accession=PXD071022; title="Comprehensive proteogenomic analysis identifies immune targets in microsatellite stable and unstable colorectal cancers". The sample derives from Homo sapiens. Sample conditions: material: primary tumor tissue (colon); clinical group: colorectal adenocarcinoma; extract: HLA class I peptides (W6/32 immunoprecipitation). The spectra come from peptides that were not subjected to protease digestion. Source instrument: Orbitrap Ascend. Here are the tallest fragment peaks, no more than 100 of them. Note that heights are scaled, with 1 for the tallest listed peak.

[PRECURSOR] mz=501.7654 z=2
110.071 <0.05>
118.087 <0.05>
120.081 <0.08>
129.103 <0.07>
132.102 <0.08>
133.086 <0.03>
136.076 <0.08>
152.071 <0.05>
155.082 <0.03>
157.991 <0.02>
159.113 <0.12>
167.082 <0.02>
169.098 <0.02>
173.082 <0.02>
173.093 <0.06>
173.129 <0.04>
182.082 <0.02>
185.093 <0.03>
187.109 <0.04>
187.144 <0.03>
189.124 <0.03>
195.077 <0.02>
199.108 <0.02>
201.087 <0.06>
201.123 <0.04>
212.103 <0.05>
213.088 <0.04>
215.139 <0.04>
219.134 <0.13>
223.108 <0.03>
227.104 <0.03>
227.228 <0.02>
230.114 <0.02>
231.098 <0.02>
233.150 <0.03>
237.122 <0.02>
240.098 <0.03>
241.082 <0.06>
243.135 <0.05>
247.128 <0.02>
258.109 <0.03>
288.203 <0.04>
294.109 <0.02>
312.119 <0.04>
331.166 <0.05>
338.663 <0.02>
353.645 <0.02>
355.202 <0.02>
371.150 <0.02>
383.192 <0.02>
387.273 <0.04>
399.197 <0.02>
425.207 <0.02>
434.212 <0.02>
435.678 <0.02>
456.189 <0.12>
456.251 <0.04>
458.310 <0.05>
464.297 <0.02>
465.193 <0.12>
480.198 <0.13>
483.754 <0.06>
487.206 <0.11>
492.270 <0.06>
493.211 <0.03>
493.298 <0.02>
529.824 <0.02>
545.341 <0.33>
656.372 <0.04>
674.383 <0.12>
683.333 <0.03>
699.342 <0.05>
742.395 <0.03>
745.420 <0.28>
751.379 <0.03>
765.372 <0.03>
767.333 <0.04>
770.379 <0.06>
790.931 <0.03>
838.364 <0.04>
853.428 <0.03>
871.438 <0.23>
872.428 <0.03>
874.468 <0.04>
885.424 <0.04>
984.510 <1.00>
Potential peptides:
- QEAESAVRL	0.99
Molecular formula: C41H71N13O16; Precursor error: +2.1 ppm; Explained intensity: 27%; Bond coverage: 8 of 8; Protein match: DnaJ homolog subfamily C member 11 (DNAJC11, Q9NVH1); Location: 436-444; Species: Homo sapiens; Observed mass: 1001.516 Da; Order not shown by the fragments: none
Ion assignments:
m/z 132.10: y1
m/z 230.11: a2
m/z 240.10: b2-H2O
m/z 241.08: b2-NH3
m/z 258.11: b2
m/z 288.20: y2
m/z 312.12: b3-NH3
m/z 387.27: y3
m/z 458.31: y4
m/z 545.34: y5
m/z 656.37: y6-H2O
m/z 674.38: y6
m/z 745.42: y7
m/z 853.43: b8-H2O
m/z 871.44: b8
m/z 874.47: y8